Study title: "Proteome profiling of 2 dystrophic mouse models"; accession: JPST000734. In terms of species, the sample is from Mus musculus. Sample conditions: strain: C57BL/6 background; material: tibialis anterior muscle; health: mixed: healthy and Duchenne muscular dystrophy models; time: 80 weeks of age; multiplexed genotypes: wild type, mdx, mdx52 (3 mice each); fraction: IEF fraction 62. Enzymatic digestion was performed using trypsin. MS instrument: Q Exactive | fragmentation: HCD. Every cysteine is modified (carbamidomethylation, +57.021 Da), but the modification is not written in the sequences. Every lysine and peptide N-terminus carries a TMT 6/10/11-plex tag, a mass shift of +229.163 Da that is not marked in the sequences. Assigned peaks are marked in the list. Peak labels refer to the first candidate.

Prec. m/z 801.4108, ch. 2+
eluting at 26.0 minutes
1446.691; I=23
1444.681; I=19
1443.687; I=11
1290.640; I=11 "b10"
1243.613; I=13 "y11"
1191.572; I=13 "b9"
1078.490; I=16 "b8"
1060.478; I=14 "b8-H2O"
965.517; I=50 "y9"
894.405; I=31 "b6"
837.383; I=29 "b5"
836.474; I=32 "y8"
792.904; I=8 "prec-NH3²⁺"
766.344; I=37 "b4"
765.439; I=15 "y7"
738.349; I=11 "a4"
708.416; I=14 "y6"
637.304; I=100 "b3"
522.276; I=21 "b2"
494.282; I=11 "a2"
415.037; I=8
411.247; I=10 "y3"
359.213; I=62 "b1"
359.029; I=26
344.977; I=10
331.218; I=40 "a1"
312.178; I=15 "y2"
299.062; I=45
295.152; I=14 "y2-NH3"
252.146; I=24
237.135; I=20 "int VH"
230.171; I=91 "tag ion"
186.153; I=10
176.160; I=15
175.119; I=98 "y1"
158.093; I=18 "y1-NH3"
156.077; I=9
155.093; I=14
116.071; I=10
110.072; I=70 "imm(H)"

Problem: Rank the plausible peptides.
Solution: EYDEAGPSIVHR - firm

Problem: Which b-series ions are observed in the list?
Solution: b1, b2, b3, b4, b5, b6, b8, b9 and b10.